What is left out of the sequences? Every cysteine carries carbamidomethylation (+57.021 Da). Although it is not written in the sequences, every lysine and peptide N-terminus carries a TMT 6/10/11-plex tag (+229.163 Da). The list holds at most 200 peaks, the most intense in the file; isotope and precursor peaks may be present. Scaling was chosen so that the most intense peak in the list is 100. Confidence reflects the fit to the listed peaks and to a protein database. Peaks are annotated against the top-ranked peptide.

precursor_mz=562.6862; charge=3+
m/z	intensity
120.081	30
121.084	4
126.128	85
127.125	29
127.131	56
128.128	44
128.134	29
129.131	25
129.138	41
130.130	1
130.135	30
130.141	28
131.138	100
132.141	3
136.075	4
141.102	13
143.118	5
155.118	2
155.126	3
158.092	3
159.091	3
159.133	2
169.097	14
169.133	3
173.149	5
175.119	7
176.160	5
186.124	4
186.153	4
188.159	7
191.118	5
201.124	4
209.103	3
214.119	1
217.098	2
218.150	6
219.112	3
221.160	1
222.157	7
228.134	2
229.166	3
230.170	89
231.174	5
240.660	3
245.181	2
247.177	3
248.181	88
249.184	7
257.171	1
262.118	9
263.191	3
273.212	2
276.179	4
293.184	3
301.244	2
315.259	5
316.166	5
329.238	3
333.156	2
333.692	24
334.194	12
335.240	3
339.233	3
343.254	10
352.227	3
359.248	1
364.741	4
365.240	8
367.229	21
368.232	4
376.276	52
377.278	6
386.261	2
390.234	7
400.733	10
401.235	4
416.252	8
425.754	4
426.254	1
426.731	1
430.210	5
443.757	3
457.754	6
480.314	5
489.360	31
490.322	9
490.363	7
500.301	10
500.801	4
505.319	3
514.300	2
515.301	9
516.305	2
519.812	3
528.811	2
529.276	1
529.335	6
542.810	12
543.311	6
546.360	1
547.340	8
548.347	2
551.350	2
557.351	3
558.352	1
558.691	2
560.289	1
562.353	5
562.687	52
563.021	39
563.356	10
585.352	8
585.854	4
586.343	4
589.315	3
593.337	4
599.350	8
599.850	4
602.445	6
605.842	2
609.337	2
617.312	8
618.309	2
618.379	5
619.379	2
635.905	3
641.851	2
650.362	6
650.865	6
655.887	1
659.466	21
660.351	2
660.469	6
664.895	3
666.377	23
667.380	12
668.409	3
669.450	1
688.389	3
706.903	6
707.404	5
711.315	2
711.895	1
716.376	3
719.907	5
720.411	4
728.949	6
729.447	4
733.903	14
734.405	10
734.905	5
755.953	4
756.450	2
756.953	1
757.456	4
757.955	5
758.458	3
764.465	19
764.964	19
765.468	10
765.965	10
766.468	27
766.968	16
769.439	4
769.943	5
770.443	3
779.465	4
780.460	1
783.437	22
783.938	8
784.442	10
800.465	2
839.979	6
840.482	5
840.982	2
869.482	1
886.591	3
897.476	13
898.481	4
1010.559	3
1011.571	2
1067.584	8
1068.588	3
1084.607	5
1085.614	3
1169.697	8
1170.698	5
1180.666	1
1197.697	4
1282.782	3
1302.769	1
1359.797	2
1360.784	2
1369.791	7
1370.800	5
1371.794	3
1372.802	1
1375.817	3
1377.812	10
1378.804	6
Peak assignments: 131.138 reporter ion, 230.170 cleaved tag, 126.128 reporter ion, 127.131 reporter ion, 562.687 precursor³⁺, 376.276 y1, 128.128 reporter ion, 129.138 reporter ion, 563.021 precursor³⁺ isotope, 489.360 y2, 130.135 reporter ion, 128.134 reporter ion, 127.125 reporter ion, 130.141 reporter ion, 129.131 reporter ion, 783.437 b4-NH3, 659.466 y4, 897.476 b5-NH3, 542.810 b7²⁺, 563.356 precursor³⁺ 2nd isotope, 400.733 b4²⁺, 784.442 b4-NH3 isotope, 416.252 b1, 1067.584 b7-NH3, 599.350 b8²⁺, 1169.697 a8, 490.363 y2 isotope, 457.754 b5²⁺, 660.469 y4 isotope, 377.278 y1 isotope, 529.335 b2, 543.311 b7²⁺ isotope, 602.445 y3, 1084.607 b7, 231.174 cleaved tag isotope, 1170.698 a8 isotope, 898.481 b5-NH3 isotope, 1197.697 b8, 599.850 b8²⁺ isotope, 401.235 b4²⁺ isotope, 635.905 y9²⁺, 1068.588 b7-NH3 isotope, 668.409 b3-NH3, 1085.614 b7 isotope, 132.141 reporter ion isotope, 1010.559 b6-NH3, 159.091 imm W, 886.591 y6, 800.465 b4, 245.181 y2²⁺, 1011.571 b6-NH3 isotope, 514.300 b6²⁺, 1180.666 b8-NH3, 359.248 y1-NH3, 130.130 reporter ion, 655.887 b9²⁺
Potential peptides: {"WLRDNLGIIK": "secure, 99%"}
Mods: only the fixed ones; Monoisotopic mass: 1685.0394 Da; Precursor error: -1.6 ppm; Intensity explained: 53%

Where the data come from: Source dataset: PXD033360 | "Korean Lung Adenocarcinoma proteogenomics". The sample comes from Homo sapiens. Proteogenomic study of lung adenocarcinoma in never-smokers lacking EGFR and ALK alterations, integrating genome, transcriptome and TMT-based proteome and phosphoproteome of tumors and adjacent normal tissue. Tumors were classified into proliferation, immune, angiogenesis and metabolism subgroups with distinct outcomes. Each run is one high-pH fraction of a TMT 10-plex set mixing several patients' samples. Proteins were proteolysed with trypsin. Instrument and fragmentation method: Q Exactive, HCD.